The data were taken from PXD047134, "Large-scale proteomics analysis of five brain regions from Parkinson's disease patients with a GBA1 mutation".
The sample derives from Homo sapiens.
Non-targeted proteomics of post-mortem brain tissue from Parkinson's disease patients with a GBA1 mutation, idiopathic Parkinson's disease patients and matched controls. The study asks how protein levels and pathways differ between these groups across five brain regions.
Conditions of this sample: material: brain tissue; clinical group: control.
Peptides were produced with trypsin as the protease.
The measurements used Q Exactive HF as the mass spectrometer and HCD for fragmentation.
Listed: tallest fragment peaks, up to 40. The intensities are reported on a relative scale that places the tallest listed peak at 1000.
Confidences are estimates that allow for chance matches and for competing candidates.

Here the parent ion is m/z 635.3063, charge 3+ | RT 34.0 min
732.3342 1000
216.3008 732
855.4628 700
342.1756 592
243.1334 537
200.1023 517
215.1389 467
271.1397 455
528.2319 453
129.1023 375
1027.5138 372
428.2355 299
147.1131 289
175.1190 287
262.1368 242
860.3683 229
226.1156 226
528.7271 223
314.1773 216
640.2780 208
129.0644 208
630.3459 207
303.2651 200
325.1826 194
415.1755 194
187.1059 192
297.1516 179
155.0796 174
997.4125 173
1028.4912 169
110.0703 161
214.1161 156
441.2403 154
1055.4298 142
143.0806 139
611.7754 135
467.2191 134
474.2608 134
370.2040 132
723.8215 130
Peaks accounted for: y1 +K 147.1131, y2 +D 262.1368, y15^2 611.7754, y18^2 +PSG 732.3342, b2 +GA 129.0644, b3 +A 200.1023, b4 +A 271.1397, b5 +A 342.1756, b6 +V 441.2403, y1-H2O 129.1023, y18-NH3^2 723.8215, AAA internal 214.1161, PGA internal 226.1156, PSGPGA internal 467.2191, imm H 110.0703
Top hit: GAAAAVPSGPGAHGGGGGGGAQDK
P(correct): 0.90
PTMs: none | Error: +2.0 ppm | Matched intensity: 41% | Backbone bonds with an ion: 8 of 23 | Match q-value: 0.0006 | Organism: Homo sapiens | Precursor neutral mass: 1902.897 Da